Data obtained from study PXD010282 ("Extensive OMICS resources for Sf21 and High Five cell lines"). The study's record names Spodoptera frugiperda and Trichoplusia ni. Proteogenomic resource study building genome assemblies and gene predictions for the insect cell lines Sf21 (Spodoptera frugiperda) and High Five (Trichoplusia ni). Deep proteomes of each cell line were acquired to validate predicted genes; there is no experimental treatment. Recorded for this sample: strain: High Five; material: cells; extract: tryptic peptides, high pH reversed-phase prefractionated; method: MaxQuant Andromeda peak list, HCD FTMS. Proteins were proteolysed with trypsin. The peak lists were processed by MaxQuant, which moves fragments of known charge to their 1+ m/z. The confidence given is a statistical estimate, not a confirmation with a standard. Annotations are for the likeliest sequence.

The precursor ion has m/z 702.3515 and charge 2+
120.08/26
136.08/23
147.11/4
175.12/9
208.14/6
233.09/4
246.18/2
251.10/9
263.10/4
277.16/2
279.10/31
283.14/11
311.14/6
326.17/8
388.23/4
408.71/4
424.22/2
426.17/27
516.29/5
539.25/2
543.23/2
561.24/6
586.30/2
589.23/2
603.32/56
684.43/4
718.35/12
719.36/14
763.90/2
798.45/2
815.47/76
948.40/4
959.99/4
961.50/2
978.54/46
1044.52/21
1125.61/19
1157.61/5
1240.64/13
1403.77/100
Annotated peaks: 175.12 y1+ +R | 388.23 y3+ +NV | 516.29 y4+ +Q | 603.32 y5+ +S | 815.47 y7+ +LV | 978.54 y8+ +Y | 1125.61 y9+ +F | 1240.64 y10+ +D | 279.10 b2+ +YD | 426.17 b3+ +F | 589.23 b4+ +Y | 586.30 y5-NH3+ | 798.45 y7-NH3+ | 251.10 a2+ | 561.24 a4+ | 263.10 int(DF) | 277.16 int(YL) | 283.14 int(FY-CO) | 311.14 int(FY) | 424.22 int(FYL) | 539.25 int(DFYL) | 120.08 imm(F) | 136.08 imm(Y)
Putative peptide: YDFYLVSQNVR - 99%
Elemental formula: C65H94N16O19 | Monoisotopic mass: 1402.6881 Da | Precursor neutral mass: 1402.688 Da | Stretches of unproven order: L5-V6, N9-V10